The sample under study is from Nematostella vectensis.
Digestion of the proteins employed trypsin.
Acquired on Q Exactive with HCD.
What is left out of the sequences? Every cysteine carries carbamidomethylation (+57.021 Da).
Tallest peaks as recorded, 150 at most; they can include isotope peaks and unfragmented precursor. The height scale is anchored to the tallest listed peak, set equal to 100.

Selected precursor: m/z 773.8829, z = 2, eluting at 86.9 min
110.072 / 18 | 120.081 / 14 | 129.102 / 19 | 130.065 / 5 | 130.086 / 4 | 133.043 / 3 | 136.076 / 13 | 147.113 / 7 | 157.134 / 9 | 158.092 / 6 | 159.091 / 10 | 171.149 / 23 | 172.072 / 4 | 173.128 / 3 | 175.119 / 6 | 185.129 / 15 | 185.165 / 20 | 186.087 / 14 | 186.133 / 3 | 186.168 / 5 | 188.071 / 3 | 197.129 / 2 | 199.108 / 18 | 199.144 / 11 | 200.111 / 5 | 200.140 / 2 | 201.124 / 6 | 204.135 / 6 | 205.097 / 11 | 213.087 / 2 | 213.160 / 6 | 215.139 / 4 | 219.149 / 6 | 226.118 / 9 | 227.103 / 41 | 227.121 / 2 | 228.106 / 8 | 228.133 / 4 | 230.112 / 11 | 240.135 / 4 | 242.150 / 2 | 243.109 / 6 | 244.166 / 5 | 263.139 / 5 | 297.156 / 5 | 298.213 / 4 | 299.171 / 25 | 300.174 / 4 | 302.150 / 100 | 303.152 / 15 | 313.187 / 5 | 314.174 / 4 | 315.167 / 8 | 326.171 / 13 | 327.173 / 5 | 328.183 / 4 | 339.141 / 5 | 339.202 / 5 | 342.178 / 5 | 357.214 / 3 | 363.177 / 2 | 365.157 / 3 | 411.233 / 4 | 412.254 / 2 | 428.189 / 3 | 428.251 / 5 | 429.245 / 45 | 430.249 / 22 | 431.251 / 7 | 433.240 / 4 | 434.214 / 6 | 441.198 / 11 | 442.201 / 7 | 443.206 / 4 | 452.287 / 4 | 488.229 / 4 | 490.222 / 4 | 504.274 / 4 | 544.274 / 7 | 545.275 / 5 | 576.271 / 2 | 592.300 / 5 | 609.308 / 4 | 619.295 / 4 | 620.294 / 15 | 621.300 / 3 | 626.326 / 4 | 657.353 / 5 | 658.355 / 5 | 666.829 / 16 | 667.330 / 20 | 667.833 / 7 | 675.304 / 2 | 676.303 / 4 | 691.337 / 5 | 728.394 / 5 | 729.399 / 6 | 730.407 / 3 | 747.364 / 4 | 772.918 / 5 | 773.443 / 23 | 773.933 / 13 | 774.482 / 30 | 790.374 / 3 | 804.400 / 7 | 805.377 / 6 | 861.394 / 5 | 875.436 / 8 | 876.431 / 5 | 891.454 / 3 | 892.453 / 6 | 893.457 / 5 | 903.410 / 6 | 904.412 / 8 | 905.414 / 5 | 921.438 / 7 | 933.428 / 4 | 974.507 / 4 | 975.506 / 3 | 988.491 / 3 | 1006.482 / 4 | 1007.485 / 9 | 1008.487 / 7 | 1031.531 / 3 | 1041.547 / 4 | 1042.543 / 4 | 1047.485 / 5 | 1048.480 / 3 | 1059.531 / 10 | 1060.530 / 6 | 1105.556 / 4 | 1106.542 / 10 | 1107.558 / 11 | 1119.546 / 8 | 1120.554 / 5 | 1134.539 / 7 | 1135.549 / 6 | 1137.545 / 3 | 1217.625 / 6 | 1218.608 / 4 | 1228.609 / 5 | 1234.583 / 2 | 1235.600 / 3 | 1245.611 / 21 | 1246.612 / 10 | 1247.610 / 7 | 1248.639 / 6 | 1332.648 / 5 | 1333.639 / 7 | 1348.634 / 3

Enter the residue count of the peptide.
It has 14 residues.

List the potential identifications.
VVNGANAPQHAWPW
Probability correct: 99%

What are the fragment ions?
imm. H 110.07 | imm. W 159.09 | a2 171.15 | b2 199.14 | y1 205.10 | int(NGA) 243.11 | int(APQ) 297.16 | y2 302.15 | y2 isotope 303.15 | b3 313.19 | int(VNGA) 342.18 | int(PQH) 363.18 | int(APQH) 434.21 | y3 488.23 | int(PQHAW) 620.29 | int(PQHAW) isotope 621.30 | b7 626.33 | y7-NH3 904.41 | y7-NH3 isotope 905.41 | y7 921.44 | b10 988.49 | a11 1031.53 | b11 1059.53 | b11 isotope 1060.53 | a12 1217.63 | y11 1234.58 | b12 1245.61 | b12 isotope 1246.61 | b12 2nd isotope 1247.61

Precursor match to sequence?
+2.3 ppm, based on a calculated m/z of 773.8811.